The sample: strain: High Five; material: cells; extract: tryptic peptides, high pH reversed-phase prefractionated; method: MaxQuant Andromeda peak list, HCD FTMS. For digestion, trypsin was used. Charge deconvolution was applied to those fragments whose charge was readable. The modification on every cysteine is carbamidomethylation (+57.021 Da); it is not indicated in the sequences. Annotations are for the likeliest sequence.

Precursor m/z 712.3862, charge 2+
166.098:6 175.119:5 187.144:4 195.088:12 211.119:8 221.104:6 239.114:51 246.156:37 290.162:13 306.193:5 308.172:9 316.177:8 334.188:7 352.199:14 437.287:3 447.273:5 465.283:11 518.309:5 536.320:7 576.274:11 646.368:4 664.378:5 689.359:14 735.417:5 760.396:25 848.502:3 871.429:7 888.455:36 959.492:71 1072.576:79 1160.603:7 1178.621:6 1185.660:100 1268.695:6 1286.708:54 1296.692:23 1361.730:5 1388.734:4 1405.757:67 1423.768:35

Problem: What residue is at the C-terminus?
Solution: Arginine [R].

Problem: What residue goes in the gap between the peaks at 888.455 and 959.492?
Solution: The gap amounts to 71.037; the matching residue is alanine (A) at residue mass 71.037.

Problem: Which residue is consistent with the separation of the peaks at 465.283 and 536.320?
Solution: The gap equals 71.037 and corresponds to alanine (A), which has a residue mass of 71.037.

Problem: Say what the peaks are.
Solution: 175.12 (y1 +R), 246.16 (y2 +A), 576.27 (y5 +SQD), 689.36 (y6 +L), 760.40 (y7 +A), 888.46 (y8 +Q), 959.49 (y9 +A), 1072.58 (y10 +L), 1185.66 (y11 +I), 1286.71 (y12 +T), 239.11 (b2 +HT), 352.20 (b3 +I), 465.28 (b4 +L), 536.32 (b5 +A), 664.38 (b6 +Q), 735.42 (b7 +A), 848.50 (b8 +L), 1178.62 (b11 +SQD), 871.43 (y8-NH3), 1268.70 (y12-H2O), 221.10 (b2-H2O), 334.19 (b3-H2O), 447.27 (b4-H2O), 518.31 (b5-H2O), 646.37 (b6-H2O), 1160.60 (b11-H2O), 211.12 (a2), 437.29 (a4), 1423.77 (precursor)

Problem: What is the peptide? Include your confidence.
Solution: HTILAQALSQDAR 0.99